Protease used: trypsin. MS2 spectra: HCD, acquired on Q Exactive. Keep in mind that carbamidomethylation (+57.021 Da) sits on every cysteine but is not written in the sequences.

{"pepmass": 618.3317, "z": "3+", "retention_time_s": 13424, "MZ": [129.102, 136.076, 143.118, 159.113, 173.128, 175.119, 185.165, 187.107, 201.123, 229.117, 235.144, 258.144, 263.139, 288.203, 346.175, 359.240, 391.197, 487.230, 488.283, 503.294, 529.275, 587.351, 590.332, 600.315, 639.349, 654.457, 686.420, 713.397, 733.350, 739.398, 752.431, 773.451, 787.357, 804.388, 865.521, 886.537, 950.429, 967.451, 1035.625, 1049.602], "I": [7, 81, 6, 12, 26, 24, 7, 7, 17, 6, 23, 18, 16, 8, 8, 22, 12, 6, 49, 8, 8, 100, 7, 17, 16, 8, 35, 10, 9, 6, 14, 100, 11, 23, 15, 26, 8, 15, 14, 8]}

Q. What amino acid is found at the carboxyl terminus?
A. Arginine (R).

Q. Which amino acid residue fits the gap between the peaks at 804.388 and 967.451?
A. The gap is 163.063, which matches tyrosine (Y), residue mass 163.063.

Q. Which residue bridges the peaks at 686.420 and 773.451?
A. It works out to 87.031, which fits serine (S) (residue mass 87.032).

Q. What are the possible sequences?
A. YVQLNDAYLSVVEALR
How sure: 0.99

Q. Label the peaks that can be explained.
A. 587.351 y5; 773.451 y7; 136.076 imm(Y); 488.283 y4; 686.420 y6; 173.128 int. LS-CO; 886.537 y8; 175.119 y1; 804.388 b7; 235.144 a2; 359.240 y3; 201.123 int. LS; 600.315 b5-H2O; 263.139 b2; 967.451 b8; 391.197 b3; 159.113 int. SV-CO; 787.357 b7-NH3; 733.350 b6; 950.429 b8-NH3; 288.203 y2; 1049.602 y9; 187.107 int. SV; 229.117 int. VE